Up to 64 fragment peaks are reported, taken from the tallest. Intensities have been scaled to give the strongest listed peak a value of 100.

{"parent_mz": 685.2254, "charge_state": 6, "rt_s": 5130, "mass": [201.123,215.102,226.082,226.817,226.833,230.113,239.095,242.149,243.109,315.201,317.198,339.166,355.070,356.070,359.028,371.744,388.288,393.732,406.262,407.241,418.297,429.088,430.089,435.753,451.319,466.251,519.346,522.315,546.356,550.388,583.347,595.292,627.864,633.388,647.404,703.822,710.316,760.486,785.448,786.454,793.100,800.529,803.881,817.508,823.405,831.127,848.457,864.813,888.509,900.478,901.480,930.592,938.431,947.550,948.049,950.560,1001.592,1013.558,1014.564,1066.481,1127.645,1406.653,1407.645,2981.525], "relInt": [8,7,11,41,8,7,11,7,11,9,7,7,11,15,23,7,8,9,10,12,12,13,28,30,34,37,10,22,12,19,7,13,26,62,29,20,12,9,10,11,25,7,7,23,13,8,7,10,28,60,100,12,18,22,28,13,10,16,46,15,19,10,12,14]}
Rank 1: (tmtpro)-LQTLGLTQGTVVTISAEGEDEQK(tmtpro)AVEHLVK(tmtpro)
P(correct): 0.90
Mods: a TMTpro tag on the N-terminus, a TMTpro tag on K23 and a TMTpro tag on K30 | Formula: C162[13C]21H308N40[15N]6O58 | Calculated mass: 4105.3092 Da | Matched intensity: 16% | Cleavages seen: 10 of 29 | Neutral mass: 4105.309 Da | Residues the ladder does not order: T7-I14, S15-E26, H27-L28
Peak identities: 418.297: b1, 451.319: y1, 546.356: b2, 550.388: y2, 647.404: b3, 760.486: b4, 793.100: y16^3+, 800.529: y4, 817.508: b5, 930.592: b6

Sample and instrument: The protease here was trypsin. These spectra were measured on Orbitrap Fusion Lumos.